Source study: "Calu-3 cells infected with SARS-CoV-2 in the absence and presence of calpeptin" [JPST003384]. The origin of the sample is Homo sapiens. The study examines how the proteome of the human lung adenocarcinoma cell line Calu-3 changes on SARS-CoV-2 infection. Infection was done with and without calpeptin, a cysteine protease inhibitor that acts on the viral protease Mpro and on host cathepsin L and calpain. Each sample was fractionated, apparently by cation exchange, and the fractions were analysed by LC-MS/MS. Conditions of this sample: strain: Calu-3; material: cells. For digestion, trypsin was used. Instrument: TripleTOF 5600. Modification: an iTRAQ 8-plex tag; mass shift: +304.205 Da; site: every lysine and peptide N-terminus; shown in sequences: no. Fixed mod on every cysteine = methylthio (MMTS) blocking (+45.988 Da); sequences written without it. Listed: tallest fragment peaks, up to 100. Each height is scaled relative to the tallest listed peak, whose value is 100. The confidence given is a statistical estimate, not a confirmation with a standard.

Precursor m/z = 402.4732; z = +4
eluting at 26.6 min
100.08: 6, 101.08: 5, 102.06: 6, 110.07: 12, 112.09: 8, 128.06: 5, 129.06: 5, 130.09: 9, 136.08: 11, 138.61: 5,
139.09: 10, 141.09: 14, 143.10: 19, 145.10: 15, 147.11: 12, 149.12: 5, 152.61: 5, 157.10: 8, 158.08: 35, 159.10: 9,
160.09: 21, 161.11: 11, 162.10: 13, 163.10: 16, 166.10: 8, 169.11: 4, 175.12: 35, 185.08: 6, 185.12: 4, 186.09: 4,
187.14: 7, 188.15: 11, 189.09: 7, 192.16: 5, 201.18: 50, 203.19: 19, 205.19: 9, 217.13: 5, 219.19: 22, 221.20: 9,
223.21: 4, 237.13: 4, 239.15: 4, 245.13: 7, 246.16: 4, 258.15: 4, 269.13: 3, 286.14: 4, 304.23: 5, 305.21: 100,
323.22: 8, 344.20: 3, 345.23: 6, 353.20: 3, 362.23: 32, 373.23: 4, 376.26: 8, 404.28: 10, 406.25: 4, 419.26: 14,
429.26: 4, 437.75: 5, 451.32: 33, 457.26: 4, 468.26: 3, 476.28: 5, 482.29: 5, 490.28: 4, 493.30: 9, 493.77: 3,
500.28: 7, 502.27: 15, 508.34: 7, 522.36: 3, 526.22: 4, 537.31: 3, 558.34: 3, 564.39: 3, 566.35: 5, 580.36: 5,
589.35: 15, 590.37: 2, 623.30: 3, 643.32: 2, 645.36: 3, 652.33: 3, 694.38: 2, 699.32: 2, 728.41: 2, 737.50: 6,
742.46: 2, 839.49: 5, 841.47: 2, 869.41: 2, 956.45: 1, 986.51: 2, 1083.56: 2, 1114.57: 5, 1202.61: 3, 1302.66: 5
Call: GGGQEERPFVAR
ID confidence: fairly confident, 90%
Close rivals: none
Mods: only the fixed ones; Molecular formula: C62[13C]7H111N22[15N]O21; Measured neutral mass: 1605.864 Da
Peak annotations:
102.06 immonium E
112.09 immonium R-NH3
175.12 y1
246.16 y2
305.21 tag ion
345.23 y3
362.23 b1
373.23 y6++
419.26 b2
437.75 y7++
476.28 b3
493.77 y8-NH3++
502.27 y8++
589.35 y5
623.30 b9-NH3++
728.41 y6-NH3
986.51 y8-NH3
1114.57 y9-NH3